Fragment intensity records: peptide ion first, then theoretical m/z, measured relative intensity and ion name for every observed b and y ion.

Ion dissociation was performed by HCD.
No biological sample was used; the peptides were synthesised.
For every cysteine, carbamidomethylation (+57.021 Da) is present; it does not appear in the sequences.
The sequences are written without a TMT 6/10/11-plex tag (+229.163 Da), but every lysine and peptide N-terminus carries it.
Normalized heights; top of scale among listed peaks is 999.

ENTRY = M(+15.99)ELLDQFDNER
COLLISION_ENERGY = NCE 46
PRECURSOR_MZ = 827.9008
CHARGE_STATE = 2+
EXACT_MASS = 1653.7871
mass;Intensity;annotation
1278.596;30;y10
1149.553;30;y9
1036.469;30;y8
923.385;50;y7
847.443;20;b5
808.358;410;y6
732.416;10;b4
680.300;60;y5
619.332;50;b3
533.231;80;y4
506.248;100;b2
418.204;899;y3
377.206;40;b1
304.162;130;y2
175.119;999;y1

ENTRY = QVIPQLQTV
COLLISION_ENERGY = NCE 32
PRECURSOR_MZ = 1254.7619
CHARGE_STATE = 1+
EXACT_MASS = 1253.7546
mass;Intensity;annotation
1036.635;10;b7
908.577;40;b6
798.472;10;y7
795.493;80;b5
685.388;120;y6
570.381;999;b3
460.277;10;y4
457.297;879;b2
358.229;360;b1
347.193;10;y3

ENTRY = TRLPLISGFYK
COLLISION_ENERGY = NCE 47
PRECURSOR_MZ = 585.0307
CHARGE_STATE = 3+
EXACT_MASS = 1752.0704
mass;Intensity;annotation
1153.682;68;y8
1067.677;102;b8
1056.629;17;y7
1010.656;17;b7
943.545;85;y6
923.624;34;b6
830.461;406;y5
810.540;186;b5
743.429;288;y4
697.456;85;b4
686.407;169;y3
607.877;51;b9^2
600.403;68;b3
539.339;898;y2
534.342;203;b8^2
505.832;119;b7^2
487.319;305;b2
462.316;102;b6^2
405.774;322;b5^2
376.276;999;y1
349.232;406;b4^2
331.218;169;b1
300.705;85;b3^2
244.163;745;b2^2